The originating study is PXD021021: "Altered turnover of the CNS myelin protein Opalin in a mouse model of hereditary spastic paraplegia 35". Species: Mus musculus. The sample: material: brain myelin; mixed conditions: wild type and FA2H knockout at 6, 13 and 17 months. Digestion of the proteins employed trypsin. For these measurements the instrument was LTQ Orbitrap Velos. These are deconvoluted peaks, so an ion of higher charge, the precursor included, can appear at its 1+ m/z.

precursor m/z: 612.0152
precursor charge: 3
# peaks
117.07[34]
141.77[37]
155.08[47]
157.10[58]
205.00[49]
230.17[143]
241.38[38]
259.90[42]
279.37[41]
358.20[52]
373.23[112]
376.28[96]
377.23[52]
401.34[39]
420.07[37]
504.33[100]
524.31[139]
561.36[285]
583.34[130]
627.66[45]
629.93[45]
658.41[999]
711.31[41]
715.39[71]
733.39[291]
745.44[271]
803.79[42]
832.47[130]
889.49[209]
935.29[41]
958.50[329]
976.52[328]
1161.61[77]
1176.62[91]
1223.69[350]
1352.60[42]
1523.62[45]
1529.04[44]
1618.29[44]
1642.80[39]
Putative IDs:
  (+229.16)-VESTSVGSISPGGAK(+229.16) (99%)
Modifications: a TMT 6/10/11-plex tag on the N-terminus and a TMT 6/10/11-plex tag on K15
Chemical formula: C73[13C]8H138N18[15N]2O27
Precursor mass error: -0.6 ppm
Explained intensity: 70%
Protein match: Band 4.1-like protein 3 (Epb41l3, Q9WV92)
Position in protein: 795-809
Marked peaks: int(PG) at 155.08, int(VG) at 157.10, intact tag at 230.17, y6²⁺ at 373.23, y1 at 376.28, y3 at 504.33, y4 at 561.36, y5 at 658.41, b5-H2O at 715.39, b5 at 733.39, y6 at 745.44, b6 at 832.47, b7 at 889.49, b8-H2O at 958.50, b8 at 976.52, b10 at 1176.62